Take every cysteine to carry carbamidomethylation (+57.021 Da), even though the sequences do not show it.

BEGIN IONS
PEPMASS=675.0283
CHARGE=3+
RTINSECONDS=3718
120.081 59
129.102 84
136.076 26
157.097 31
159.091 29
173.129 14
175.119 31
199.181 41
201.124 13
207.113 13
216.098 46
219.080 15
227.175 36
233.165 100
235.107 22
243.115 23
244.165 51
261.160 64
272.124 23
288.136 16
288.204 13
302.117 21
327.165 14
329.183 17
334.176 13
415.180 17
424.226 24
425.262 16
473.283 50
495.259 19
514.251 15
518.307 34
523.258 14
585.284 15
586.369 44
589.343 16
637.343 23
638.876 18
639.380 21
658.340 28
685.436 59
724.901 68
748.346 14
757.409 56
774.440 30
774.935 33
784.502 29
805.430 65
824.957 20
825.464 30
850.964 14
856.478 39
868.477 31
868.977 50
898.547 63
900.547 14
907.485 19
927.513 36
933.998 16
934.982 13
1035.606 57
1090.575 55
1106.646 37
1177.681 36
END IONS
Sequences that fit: {"GVMSTVGDVAAHNVVLGQIR": "very high, 99%"}
Molecular formula: C86H147N27O27S
Bonds covered: 16 of 19
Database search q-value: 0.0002
Ions assigned: 129.102 [a2] | 724.901 [y14^2] | 898.547 [y8] | 685.436 [y6] | 1035.606 [y9] | 473.283 [y4] | 586.369 [y5] | 1106.646 [y10] | 1177.681 [y11] | 518.307 [y9^2] | 774.935 [y15^2 13C] | 157.097 [b2] | 175.119 [y1] | 825.464 [y16^2 13C] | 774.440 [y15^2] | 784.502 [y7] | 272.124 [internal VGD] | 639.380 [y12^2 13C] | 824.957 [y16^2] | 638.876 [y12^2] | 933.998 [y18^2] | 288.136 [b3] | 589.343 [y11^2] | 288.204 [y2]
Probably co-isolated: FLYAVVEADVPK [z=2] - 244.165 [y2] | 261.160 [b2] | 424.226 [b3] | 495.259 [b4] | 658.340 [y6] | 757.409 [y7] | 856.478 [y8] | 927.513 [y9] | 1090.575 [y10]

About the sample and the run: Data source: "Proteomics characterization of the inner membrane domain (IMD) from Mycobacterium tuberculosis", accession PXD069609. Derived from Mycobacterium tuberculosis TBR27. Recorded for this sample: material: inner membrane domain fraction; medium: Middlebrook 7H9 with OADC. Proteins were proteolysed with trypsin. The data come from Q Exactive.